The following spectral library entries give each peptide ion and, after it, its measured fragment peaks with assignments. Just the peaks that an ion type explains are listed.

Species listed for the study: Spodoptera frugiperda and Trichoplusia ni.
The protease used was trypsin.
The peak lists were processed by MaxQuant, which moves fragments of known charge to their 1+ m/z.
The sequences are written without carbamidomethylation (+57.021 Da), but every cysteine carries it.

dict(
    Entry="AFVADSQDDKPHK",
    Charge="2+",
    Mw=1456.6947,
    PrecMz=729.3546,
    Mz=[120.08, 147.11, 191.12, 219.11, 235.12, 318.18, 381.22, 509.32, 954.47, 1069.48, 1122.50, 1140.53, 1239.59],
    intensity=[9, 5, 47, 81, 6, 35, 29, 21, 32, 42, 7, 100, 17],
    ion=["Imm-F", "y1", "a2", "b2", "internal PH", "b3", "y3", "y4", "y8", "y9", "y10-H2O", "y10", "y11"]
)
Match confidence: secure, 99%

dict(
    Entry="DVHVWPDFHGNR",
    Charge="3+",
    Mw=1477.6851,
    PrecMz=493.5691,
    Mz=[120.08, 159.09, 175.12, 187.11, 209.14, 213.09, 237.14, 242.12, 315.66, 334.15, 346.18, 352.16, 421.70, 451.23, 466.22, 483.24, 630.31, 745.33, 842.39, 1011.45, 1028.47, 1264.60],
    intensity=[37, 9, 13, 40, 28, 9, 27, 38, 61, 7, 76, 89, 56, 28, 8, 39, 40, 12, 100, 27, 34, 68],
    ion=["Imm-F", "Imm-W", "y1", "a2", "internal VH-CO", "internal PD", "internal VH", "y4(2+)", "y5(2+)", "b3-H2O", "y3", "b3", "y7(2+)", "b4", "y4-NH3", "y4", "y5", "y6", "y7", "y8-NH3", "y8", "y10"]
)
Match confidence: secure, 99%

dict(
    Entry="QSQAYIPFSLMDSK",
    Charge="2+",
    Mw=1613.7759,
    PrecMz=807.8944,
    Mz=[120.08, 136.08, 147.11, 234.15, 327.13, 349.17, 363.17, 398.17, 480.22, 560.25, 673.33, 680.33, 691.32, 799.38, 924.45, 1037.54],
    intensity=[4, 5, 4, 5, 21, 6, 5, 30, 7, 5, 7, 9, 16, 5, 100, 17],
    ion=["Imm-F", "Imm-Y", "y1", "y2", "b3-NH3", "y3", "internal QAY", "b4-NH3", "y4", "b5-H2O", "b6-H2O", "y6", "internal PFSLMD", "precursor-NH3(2+)", "y8", "y9"]
)
Match confidence: secure, 99%